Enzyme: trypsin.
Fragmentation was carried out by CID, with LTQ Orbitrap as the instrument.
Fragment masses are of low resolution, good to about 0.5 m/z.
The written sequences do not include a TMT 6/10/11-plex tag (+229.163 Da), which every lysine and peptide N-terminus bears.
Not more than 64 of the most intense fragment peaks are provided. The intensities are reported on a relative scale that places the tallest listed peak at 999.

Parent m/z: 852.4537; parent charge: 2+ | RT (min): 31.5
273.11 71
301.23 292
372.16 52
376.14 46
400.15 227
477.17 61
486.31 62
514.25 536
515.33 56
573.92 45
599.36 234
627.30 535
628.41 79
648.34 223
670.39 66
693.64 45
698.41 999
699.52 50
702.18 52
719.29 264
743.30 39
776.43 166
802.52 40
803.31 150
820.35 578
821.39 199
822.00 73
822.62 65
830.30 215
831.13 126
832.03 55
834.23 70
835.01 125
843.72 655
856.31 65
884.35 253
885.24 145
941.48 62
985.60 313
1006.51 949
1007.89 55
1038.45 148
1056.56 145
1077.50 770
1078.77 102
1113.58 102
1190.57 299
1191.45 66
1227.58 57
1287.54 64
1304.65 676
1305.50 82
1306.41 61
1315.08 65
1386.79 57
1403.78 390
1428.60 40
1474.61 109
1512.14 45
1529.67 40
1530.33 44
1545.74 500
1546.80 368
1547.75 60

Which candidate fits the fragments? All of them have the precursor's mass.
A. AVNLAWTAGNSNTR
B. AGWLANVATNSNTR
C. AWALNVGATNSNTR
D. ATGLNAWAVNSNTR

Answer: A

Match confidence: 99%
Peaks accounted for: 477.17 -> y4, 648.34 -> y6, 719.29 -> y7, 820.35 -> y8, 1006.51 -> y9, 1077.50 -> y10, 1190.57 -> y11, 1304.65 -> y12, 1403.78 -> y13, 301.23 -> b1, 400.15 -> b2, 514.25 -> b3, 627.30 -> b4, 698.41 -> b5, 884.35 -> b6, 985.60 -> b7, 1056.56 -> b8, 1113.58 -> b9, 1227.58 -> b10, 1428.60 -> b12, 1529.67 -> b13, 803.31 -> y8-NH3, 1287.54 -> y12-NH3, 1386.79 -> y13-NH3, 1038.45 -> b8-H2O, 273.11 -> a1, 486.31 -> a3, 599.36 -> a4, 670.39 -> a5, 843.72 -> precursor-H2O^2, 515.33 -> b3 M+1, 628.41 -> b4 M+1, 699.52 -> b5 M+1, 821.39 -> y8 M+1, 885.24 -> b6 M+1, 1191.45 -> y11 M+1, 1305.50 -> y12 M+1